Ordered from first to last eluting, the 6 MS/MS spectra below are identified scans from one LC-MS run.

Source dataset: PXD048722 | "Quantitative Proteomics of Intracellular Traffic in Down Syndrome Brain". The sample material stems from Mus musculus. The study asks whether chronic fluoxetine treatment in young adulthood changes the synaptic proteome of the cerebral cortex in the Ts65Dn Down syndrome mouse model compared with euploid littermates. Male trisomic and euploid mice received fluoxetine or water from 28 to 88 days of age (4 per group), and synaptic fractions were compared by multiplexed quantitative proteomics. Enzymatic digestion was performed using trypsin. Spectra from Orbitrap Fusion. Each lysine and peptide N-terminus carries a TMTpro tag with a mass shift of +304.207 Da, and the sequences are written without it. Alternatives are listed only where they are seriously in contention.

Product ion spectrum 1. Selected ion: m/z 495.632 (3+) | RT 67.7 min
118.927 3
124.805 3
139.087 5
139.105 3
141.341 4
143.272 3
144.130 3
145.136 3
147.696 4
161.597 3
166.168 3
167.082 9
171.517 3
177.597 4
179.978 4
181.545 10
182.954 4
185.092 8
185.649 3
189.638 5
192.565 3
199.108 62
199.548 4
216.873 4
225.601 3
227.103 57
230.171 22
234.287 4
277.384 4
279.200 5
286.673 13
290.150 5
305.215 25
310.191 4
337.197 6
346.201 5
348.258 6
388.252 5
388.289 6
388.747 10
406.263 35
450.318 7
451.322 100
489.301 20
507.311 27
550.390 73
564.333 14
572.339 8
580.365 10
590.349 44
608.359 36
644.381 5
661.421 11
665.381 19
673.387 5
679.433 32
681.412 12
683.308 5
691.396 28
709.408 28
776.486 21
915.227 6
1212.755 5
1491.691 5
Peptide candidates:
1. TTTTPEVK (confidence 99%)
Monoisotopic mass: 1483.8743 Da
Backbone bonds with an ion: 7 of 7
Stretches of unproven order: none
Peak labels:
118.927 3 n/a
124.805 3 n/a
139.087 5 n/a
139.105 3 n/a
141.341 4 n/a
143.272 3 n/a
144.130 3 n/a
145.136 3 n/a
147.696 4 n/a
161.597 3 n/a
166.168 3 n/a
167.082 9 n/a
171.517 3 n/a
177.597 4 n/a
179.978 4 n/a
181.545 10 n/a
182.954 4 n/a
185.092 8 n/a
185.649 3 n/a
189.638 5 n/a
192.565 3 n/a
199.108 62 int. TP
199.548 4 n/a
216.873 4 n/a
225.601 3 n/a
227.103 57 int. PE
230.171 22 n/a
234.287 4 n/a
277.384 4 n/a
279.200 5 n/a
286.673 13 n/a
290.150 5 n/a
305.215 25 cleaved tag
310.191 4 n/a
337.197 6 n/a
346.201 5 n/a
348.258 6 n/a
388.252 5 n/a
388.289 6 n/a
388.747 10 y4^2
406.263 35 b1
450.318 7 n/a
451.322 100 y1
489.301 20 b2-18
507.311 27 b2
550.390 73 y2
564.333 14 n/a
572.339 8 n/a
580.365 10 a3
590.349 44 b3-18
608.359 36 b3
644.381 5 n/a
661.421 11 y3-18
665.381 19 n/a
673.387 5 n/a
679.433 32 y3
681.412 12 a4
683.308 5 n/a
691.396 28 b4-18
709.408 28 b4
776.486 21 y4
915.227 6 n/a
1212.755 5 n/a
1491.691 5 n/a

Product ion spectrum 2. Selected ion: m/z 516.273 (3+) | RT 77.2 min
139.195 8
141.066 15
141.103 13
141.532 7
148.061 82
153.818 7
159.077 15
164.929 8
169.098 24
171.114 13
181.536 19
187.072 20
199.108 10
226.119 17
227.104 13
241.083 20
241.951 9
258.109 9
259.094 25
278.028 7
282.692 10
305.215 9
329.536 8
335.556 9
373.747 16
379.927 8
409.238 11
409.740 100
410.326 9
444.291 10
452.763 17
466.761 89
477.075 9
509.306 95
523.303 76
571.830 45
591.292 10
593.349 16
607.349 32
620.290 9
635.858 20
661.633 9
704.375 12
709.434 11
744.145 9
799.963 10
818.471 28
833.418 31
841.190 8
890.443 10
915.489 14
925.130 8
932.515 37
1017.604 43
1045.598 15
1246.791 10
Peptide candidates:
1. RIEDNLPAGEE (confidence 99%)
Monoisotopic mass: 1545.7959 Da
Backbone bonds with an ion: 7 of 10
Stretches of unproven order: R1-D4
Peak labels:
139.195 8 n/a
141.066 15 n/a
141.103 13 int. PA-28
141.532 7 n/a
148.061 82 y1
153.818 7 n/a
159.077 15 int. GE-28
164.929 8 n/a
169.098 24 int. PA
171.114 13 n/a
181.536 19 n/a
187.072 20 int. GE
199.108 10 n/a
226.119 17 int. PAG
227.104 13 n/a
241.083 20 n/a
241.951 9 n/a
258.109 9 int. AGE
259.094 25 y2-18
278.028 7 n/a
282.692 10 n/a
305.215 9 cleaved tag
329.536 8 n/a
335.556 9 n/a
373.747 16 n/a
379.927 8 n/a
409.238 11 n/a
409.740 100 b4^2
410.326 9 n/a
444.291 10 n/a
452.763 17 n/a
466.761 89 b5^2
477.075 9 n/a
509.306 95 n/a
523.303 76 b6^2
571.830 45 b7^2
591.292 10 n/a
593.349 16 n/a
607.349 32 b8^2
620.290 9 n/a
635.858 20 b9^2
661.633 9 n/a
704.375 12 n/a
709.434 11 n/a
744.145 9 n/a
799.963 10 n/a
818.471 28 b4
833.418 31 n/a
841.190 8 n/a
890.443 10 n/a
915.489 14 b5-17
925.130 8 n/a
932.515 37 b5
1017.604 43 a6
1045.598 15 b6
1246.791 10 n/a

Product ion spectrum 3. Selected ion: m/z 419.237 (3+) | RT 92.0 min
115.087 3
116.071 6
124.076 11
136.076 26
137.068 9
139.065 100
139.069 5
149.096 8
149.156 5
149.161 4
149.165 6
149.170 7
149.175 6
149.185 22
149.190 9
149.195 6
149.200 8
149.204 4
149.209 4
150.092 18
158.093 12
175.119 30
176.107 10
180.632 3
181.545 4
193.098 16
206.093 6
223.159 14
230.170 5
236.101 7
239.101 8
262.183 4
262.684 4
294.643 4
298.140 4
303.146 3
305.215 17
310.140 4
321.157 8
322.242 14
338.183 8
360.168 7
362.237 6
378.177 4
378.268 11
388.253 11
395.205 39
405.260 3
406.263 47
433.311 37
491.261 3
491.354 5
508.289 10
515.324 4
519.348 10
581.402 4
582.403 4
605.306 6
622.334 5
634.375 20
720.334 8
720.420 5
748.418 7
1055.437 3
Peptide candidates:
1. TLDNLGYR (confidence 99%)
Monoisotopic mass: 1254.6893 Da
Backbone bonds with an ion: 7 of 7
Stretches of unproven order: none
Peak labels:
115.087 3 n/a
116.071 6 n/a
124.076 11 n/a
136.076 26 immonium Y
137.068 9 n/a
139.065 100 n/a
139.069 5 n/a
149.096 8 n/a
149.156 5 n/a
149.161 4 n/a
149.165 6 n/a
149.170 7 n/a
149.175 6 n/a
149.185 22 n/a
149.190 9 n/a
149.195 6 n/a
149.200 8 n/a
149.204 4 n/a
149.209 4 n/a
150.092 18 n/a
158.093 12 y1-17
175.119 30 y1
176.107 10 n/a
180.632 3 n/a
181.545 4 n/a
193.098 16 n/a
206.093 6 n/a
223.159 14 n/a
230.170 5 n/a
236.101 7 n/a
239.101 8 n/a
262.183 4 n/a
262.684 4 n/a
294.643 4 n/a
298.140 4 n/a
303.146 3 n/a
305.215 17 cleaved tag
310.140 4 n/a
321.157 8 y2-17
322.242 14 n/a
338.183 8 y2
360.168 7 n/a
362.237 6 n/a
378.177 4 y3-17
378.268 11 a1
388.253 11 n/a
395.205 39 y3
405.260 3 n/a
406.263 47 b1
433.311 37 n/a
491.261 3 y4-17
491.354 5 a2
508.289 10 y4
515.324 4 n/a
519.348 10 b2
581.402 4 n/a
582.403 4 n/a
605.306 6 y5-17
622.334 5 y5
634.375 20 b3
720.334 8 y6-17
720.420 5 a4
748.418 7 b4
1055.437 3 n/a

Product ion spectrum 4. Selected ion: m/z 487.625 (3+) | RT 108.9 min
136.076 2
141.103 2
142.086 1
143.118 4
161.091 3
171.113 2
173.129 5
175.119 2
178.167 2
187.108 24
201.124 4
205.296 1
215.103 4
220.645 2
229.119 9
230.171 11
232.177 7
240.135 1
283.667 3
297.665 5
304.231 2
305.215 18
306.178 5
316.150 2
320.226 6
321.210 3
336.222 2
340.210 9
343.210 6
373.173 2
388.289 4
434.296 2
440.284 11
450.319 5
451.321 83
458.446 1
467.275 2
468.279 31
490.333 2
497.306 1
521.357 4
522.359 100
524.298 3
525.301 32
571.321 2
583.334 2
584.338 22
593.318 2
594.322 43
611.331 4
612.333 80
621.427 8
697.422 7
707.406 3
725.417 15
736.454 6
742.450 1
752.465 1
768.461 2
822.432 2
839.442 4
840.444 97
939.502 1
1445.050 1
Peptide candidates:
1. YGSLDVAK (confidence 99%)
Monoisotopic mass: 1459.8532 Da
Backbone bonds with an ion: 7 of 7
Stretches of unproven order: none
Peak labels:
136.076 2 immonium Y
141.103 2 n/a
142.086 1 n/a
143.118 4 int. VA-28
161.091 3 n/a
171.113 2 int. VA
173.129 5 int. SL-28
175.119 2 n/a
178.167 2 n/a
187.108 24 int. DV-28
201.124 4 int. SL
205.296 1 n/a
215.103 4 int. DV
220.645 2 n/a
229.119 9 int. LD
230.171 11 n/a
232.177 7 n/a
240.135 1 n/a
283.667 3 n/a
297.665 5 n/a
304.231 2 n/a
305.215 18 cleaved tag
306.178 5 n/a
316.150 2 int. SLD
320.226 6 n/a
321.210 3 n/a
336.222 2 n/a
340.210 9 n/a
343.210 6 n/a
373.173 2 int. GSLD
388.289 4 n/a
434.296 2 y1-17
440.284 11 a1
450.319 5 n/a
451.321 83 y1
458.446 1 n/a
467.275 2 n/a
468.279 31 b1
490.333 2 n/a
497.306 1 n/a
521.357 4 n/a
522.359 100 y2
524.298 3 n/a
525.301 32 b2
571.321 2 n/a
583.334 2 n/a
584.338 22 a3
593.318 2 n/a
594.322 43 b3-18
611.331 4 n/a
612.333 80 b3
621.427 8 y3
697.422 7 a4
707.406 3 b4-18
725.417 15 b4
736.454 6 y4
742.450 1 n/a
752.465 1 n/a
768.461 2 n/a
822.432 2 b5-18
839.442 4 n/a
840.444 97 b5
939.502 1 n/a
1445.050 1 n/a

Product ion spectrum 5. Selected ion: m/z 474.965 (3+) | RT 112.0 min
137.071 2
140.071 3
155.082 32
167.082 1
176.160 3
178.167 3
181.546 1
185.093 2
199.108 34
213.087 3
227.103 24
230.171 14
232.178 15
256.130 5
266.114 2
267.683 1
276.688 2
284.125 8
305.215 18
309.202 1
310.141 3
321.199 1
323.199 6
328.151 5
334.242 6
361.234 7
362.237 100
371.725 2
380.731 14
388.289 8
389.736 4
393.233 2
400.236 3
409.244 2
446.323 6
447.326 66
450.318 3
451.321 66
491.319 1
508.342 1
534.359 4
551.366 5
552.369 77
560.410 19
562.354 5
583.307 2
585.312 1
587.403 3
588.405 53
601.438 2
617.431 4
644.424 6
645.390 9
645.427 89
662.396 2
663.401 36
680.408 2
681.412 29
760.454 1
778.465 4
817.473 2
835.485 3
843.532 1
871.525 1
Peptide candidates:
1. GLLGPETK (confidence 99%)
Monoisotopic mass: 1421.8739 Da
Backbone bonds with an ion: 6 of 7
Stretches of unproven order: none
Peak labels:
137.071 2 n/a
140.071 3 n/a
155.082 32 int. GP
167.082 1 n/a
176.160 3 n/a
178.167 3 n/a
181.546 1 n/a
185.093 2 n/a
199.108 34 int. PE-28
213.087 3 n/a
227.103 24 int. PE
230.171 14 n/a
232.178 15 n/a
256.130 5 n/a
266.114 2 int. GPE-18
267.683 1 y2-18^2
276.688 2 y2^2
284.125 8 int. GPE
305.215 18 cleaved tag
309.202 1 n/a
310.141 3 int. PET-18
321.199 1 n/a
323.199 6 n/a
328.151 5 int. PET
334.242 6 a1
361.234 7 n/a
362.237 100 b1
371.725 2 n/a
380.731 14 y4-18^2
388.289 8 n/a
389.736 4 y4^2
393.233 2 n/a
400.236 3 n/a
409.244 2 y5-18^2
446.323 6 n/a
447.326 66 a2
450.318 3 n/a
451.321 66 y1
491.319 1 n/a
508.342 1 n/a
534.359 4 y2-18
551.366 5 n/a
552.369 77 y2
560.410 19 a3
562.354 5 n/a
583.307 2 n/a
585.312 1 n/a
587.403 3 n/a
588.405 53 b3
601.438 2 n/a
617.431 4 a4
644.424 6 n/a
645.390 9 n/a
645.427 89 b4
662.396 2 n/a
663.401 36 y3-18
680.408 2 n/a
681.412 29 y3
760.454 1 y4-18
778.465 4 y4
817.473 2 y5-18
835.485 3 y5
843.532 1 a6
871.525 1 b6

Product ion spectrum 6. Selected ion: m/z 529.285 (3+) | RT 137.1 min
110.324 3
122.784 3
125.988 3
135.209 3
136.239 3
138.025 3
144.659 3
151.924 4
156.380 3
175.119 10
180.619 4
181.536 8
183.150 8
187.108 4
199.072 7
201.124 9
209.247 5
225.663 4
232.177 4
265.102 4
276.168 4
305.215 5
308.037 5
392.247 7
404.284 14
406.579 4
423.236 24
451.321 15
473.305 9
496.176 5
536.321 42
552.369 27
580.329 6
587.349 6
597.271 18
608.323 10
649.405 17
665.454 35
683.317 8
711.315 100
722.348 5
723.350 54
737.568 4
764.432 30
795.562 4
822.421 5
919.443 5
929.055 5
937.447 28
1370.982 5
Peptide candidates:
1. SSEDVDIIFTR (confidence 99%)
Monoisotopic mass: 1584.8320 Da
Backbone bonds with an ion: 9 of 10
Stretches of unproven order: S2-E3
Peak labels:
110.324 3 n/a
122.784 3 n/a
125.988 3 n/a
135.209 3 n/a
136.239 3 n/a
138.025 3 n/a
144.659 3 n/a
151.924 4 n/a
156.380 3 n/a
175.119 10 y1
180.619 4 n/a
181.536 8 n/a
183.150 8 n/a
187.108 4 n/a
199.072 7 n/a
201.124 9 n/a
209.247 5 n/a
225.663 4 n/a
232.177 4 n/a
265.102 4 n/a
276.168 4 y2
305.215 5 cleaved tag
308.037 5 n/a
392.247 7 b1
404.284 14 n/a
406.579 4 n/a
423.236 24 y3
451.321 15 n/a
473.305 9 n/a
496.176 5 n/a
536.321 42 y4
552.369 27 n/a
580.329 6 a3
587.349 6 n/a
597.271 18 n/a
608.323 10 b3
649.405 17 y5
665.454 35 n/a
683.317 8 n/a
711.315 100 n/a
722.348 5 n/a
723.350 54 b4
737.568 4 n/a
764.432 30 y6
795.562 4 n/a
822.421 5 b5
919.443 5 b6-18
929.055 5 n/a
937.447 28 b6
1370.982 5 n/a